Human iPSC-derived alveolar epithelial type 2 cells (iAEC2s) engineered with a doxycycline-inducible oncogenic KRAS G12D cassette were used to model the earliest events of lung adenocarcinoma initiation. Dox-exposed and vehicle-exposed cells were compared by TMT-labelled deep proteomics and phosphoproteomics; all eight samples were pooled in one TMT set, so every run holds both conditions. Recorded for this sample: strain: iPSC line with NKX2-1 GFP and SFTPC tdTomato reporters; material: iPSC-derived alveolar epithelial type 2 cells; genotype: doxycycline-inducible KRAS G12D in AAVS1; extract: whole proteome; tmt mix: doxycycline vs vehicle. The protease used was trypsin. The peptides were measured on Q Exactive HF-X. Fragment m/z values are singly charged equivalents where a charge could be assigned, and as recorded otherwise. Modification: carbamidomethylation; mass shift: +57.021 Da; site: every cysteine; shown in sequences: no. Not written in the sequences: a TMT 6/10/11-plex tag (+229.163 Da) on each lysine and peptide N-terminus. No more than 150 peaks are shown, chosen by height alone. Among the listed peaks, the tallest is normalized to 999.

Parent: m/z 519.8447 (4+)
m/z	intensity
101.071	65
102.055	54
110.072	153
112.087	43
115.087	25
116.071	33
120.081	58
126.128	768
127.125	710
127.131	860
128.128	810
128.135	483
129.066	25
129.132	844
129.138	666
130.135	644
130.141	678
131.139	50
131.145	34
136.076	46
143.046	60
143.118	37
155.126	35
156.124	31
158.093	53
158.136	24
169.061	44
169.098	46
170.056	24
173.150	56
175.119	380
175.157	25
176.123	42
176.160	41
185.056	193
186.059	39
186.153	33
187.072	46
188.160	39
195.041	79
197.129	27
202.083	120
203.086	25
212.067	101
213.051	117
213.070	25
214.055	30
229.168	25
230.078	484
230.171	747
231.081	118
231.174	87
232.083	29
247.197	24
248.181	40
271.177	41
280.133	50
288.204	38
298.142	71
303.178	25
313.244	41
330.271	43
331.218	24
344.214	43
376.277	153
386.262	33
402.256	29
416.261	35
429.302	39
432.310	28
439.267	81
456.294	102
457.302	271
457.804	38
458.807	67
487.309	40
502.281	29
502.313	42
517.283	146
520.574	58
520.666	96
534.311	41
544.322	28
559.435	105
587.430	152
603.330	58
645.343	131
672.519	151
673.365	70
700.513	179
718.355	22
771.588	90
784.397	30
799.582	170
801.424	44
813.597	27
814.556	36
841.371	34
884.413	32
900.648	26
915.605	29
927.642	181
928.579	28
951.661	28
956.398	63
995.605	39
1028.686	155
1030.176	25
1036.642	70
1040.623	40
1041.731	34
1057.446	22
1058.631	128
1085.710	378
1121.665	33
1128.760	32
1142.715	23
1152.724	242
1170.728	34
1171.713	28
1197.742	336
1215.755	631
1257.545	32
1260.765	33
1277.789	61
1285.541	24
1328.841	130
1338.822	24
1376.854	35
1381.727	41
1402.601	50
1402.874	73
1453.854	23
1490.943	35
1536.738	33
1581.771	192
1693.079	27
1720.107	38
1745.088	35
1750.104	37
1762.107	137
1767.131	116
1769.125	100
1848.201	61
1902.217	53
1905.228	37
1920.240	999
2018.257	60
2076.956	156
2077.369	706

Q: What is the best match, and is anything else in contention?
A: KLVQLSSKEK (almost certain, 99%)

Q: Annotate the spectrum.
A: 127.131 tag reporter; 129.132 tag reporter; 128.128 tag reporter; 126.128 tag reporter; 230.171 tag ion; 127.125 tag reporter; 130.141 tag reporter; 129.138 tag reporter; 130.135 tag reporter; 128.135 tag reporter; 927.642 b4+; 700.513 b2+; 799.582 b3+; 376.277 y1+; 587.430 b1+; 672.519 a2+; 559.435 a1+; 771.588 a3+; 231.174 tag ion isotope; 1036.642 y5+; 101.071 imm(Q); 1277.789 y7+; 102.055 imm(E); 131.139 tag reporter; 487.309 y2-H2O+; 1376.854 y8+; 131.145 tag reporter; 1260.765 y7-NH3+

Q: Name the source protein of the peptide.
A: Epidermal growth factor receptor kinase substrate 8-like protein 2 (EPS8L2, Q9H6S3), residues 77 to 86.

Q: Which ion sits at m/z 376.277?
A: m/z 376.277 represents y1+, namely the last residue (K), charge 1+.

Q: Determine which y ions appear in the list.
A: y1, y5, y7 and y8.

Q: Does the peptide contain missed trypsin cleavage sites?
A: Yes; the enzyme missed 2, after K1 and K8.